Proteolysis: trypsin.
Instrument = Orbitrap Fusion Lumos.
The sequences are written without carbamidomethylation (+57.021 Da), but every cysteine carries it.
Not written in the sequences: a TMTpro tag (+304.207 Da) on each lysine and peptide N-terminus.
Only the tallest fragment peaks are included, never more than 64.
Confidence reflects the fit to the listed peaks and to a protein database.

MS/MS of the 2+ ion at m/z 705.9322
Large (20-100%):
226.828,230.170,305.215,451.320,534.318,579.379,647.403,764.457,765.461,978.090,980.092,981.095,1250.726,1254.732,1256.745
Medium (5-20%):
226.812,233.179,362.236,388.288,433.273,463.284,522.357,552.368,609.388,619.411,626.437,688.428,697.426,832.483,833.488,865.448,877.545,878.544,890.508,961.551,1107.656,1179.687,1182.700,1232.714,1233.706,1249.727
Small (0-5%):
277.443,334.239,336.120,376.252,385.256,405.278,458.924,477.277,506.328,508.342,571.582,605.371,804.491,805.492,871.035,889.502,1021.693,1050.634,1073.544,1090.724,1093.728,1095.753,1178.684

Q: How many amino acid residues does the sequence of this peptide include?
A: It contains 9 residues.

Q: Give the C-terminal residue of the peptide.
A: Residue: lysine (K).

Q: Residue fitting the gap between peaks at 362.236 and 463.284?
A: Subtraction gives 101.048, which matches the residue mass of threonine (T) (101.048).

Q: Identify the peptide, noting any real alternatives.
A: GTALGQGAK
Probability correct: 0.99

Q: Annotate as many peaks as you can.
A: 305.215 -> intact tag, 334.239 -> a1+, 362.236 -> b1+, 451.320 -> y1+, 463.284 -> b2+, 506.328 -> a3+, 522.357 -> y2+, 534.318 -> b3+, 579.379 -> y3+, 619.411 -> a4+, 647.403 -> b4+, 764.457 -> y5+, 804.491 -> a6+, 832.483 -> b6+, 877.545 -> y6+, 889.502 -> b7+

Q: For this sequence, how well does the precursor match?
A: Against the calculated m/z of 705.9317, the error is +0.8 ppm.